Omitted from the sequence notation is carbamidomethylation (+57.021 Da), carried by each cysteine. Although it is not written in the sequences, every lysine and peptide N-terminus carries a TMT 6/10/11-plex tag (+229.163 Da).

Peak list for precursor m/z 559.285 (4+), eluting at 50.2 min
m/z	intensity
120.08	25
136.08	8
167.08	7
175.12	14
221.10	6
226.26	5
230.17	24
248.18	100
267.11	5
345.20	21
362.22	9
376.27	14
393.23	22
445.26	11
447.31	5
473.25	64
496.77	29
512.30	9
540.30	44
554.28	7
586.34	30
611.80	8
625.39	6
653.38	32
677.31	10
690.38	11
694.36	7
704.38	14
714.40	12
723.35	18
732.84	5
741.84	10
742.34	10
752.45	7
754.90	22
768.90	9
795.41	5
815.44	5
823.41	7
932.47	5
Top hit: YFLVEMDDLRPENHAR - 99%
Modifications: only the fixed ones
Monoisotopic mass: 2233.1153 Da
Intensity explained: 43%
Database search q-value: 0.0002
Protein: Scm-like with four MBT domains protein 1 (SFMBT1, Q9UHJ3)
Species: Homo sapiens
Neutral mass: 2233.111 Da
Residues the ladder does not order: L9-R10, P11-A15
Peak annotations: 120.08 is Imm-F, 136.08 is Imm-Y, 175.12 is y1, 230.17 is cleaved tag, 393.23 is b1, 496.77 is y8++, 512.30 is a2, 540.30 is b2, 554.28 is y9++, 611.80 is y10++, 625.39 is a3, 653.38 is b3, 677.31 is y11++, 723.35 is y6, 741.84 is y12++, 742.34 is y12++ isotope, 752.45 is b4

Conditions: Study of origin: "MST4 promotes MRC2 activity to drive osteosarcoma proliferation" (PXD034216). Organism: Homo sapiens. The sample: strain: SaOS-2; material: osteosarcoma cells; tmt mix: MST4 overexpression and empty vector control, three replicates each. Enzyme: trypsin. Recorded with HCD fragmentation (instrument: Orbitrap Fusion).